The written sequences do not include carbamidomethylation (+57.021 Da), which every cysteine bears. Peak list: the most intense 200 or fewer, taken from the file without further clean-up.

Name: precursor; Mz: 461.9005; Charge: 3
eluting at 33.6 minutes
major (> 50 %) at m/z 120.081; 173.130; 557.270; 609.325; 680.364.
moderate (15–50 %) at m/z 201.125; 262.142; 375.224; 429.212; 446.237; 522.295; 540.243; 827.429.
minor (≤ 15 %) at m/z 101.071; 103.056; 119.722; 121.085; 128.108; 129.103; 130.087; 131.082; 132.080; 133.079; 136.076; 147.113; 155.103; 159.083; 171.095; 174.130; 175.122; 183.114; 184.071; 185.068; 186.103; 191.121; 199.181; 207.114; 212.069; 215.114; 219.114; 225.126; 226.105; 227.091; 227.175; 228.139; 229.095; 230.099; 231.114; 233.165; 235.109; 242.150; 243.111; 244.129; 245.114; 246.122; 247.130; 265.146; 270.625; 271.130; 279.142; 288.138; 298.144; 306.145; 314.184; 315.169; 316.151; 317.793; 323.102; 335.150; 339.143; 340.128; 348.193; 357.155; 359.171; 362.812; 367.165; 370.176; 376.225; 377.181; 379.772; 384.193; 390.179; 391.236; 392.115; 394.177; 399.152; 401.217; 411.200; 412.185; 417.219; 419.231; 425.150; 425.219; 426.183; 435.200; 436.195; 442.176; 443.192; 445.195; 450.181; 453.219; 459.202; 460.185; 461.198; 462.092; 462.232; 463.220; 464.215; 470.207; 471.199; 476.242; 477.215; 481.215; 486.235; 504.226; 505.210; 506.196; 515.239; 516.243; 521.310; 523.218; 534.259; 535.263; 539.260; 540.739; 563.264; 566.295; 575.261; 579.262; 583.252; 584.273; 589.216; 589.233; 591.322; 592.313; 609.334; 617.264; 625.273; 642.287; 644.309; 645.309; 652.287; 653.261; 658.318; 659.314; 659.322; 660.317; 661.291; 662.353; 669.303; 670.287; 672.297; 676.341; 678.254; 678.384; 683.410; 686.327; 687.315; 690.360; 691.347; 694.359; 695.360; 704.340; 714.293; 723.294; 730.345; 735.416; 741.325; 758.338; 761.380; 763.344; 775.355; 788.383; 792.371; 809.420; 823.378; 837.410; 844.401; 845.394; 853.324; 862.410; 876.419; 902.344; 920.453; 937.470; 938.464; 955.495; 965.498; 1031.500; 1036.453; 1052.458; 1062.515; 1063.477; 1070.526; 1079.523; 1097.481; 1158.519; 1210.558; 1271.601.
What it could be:
1. SLNNQFASFIDK, probability 99%
Chemical formula: C62H94N16O20
Theoretical neutral mass: 1382.6830 Da
Precursor mass error: -2.4 ppm
Matched intensity: 72%
Backbone bonds with an ion: 10 of 11
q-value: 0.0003
Source protein: Keratin, type II cytoskeletal 1 (KRT1, P04264)
Species: Homo sapiens
Neutral mass: 1382.680 Da
Residues whose order the peaks leave open: S1-L2
Ions assigned: Q immonium at 101.071 | F immonium at 120.081 | F immonium 13C at 121.085 | y1-H2O at 129.103 | y1-NH3 at 130.087 | y1 at 147.113 | a2 at 173.130 | a2 13C at 174.130 | b2-H2O at 183.114 | int. FA-CO at 191.121 | b2 at 201.125 | int. SF-CO at 207.114 | int. NQ-CO at 215.114 | int. FA at 219.114 | int. NN at 229.095 | int. NN 13C at 230.099 | int. SF at 235.109 | int. NQ at 243.111 | y2-H2O at 244.129 | y2-NH3 at 245.114 | y2 at 262.142 | int. FAS-H2O at 288.138 | b3-NH3 at 298.144 | int. FAS at 306.145 | b3 at 315.169 | int. SFI at 348.193 | int. NNQ at 357.155 | y3 at 375.224 | y3 13C at 376.225 | int. NQF at 390.179 | a4 at 401.217 | b4-H2O at 411.200 | b4-NH3 at 412.185 | int. ASFI at 419.231 | b4 at 429.212 | int. FASF at 453.219 | int. SFID at 463.220 | int. NNQF at 504.226 | y4 at 522.295 | b5-H2O at 539.260 | b5-NH3 at 540.243 | b5 at 557.270 | y5-H2O at 591.322 | y5 at 609.325 | y6-H2O at 662.353 | a6 at 676.341 | y6 at 680.364 | b6-H2O at 686.327 | b6-NH3 at 687.315 | b6 at 704.340 | y7-H2O at 809.420 | y7 at 827.429 | b8-H2O at 844.401 | b8 at 862.410 | y8-NH3 at 938.464 | y8 at 955.495

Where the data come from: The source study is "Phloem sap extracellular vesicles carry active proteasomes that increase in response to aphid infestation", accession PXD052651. The origin of the sample is Cucumis melo var. momordica. Recorded for this sample: material: phloem sap extracellular vesicles. The digestion used trypsin. Instrument used: TripleTOF 5600.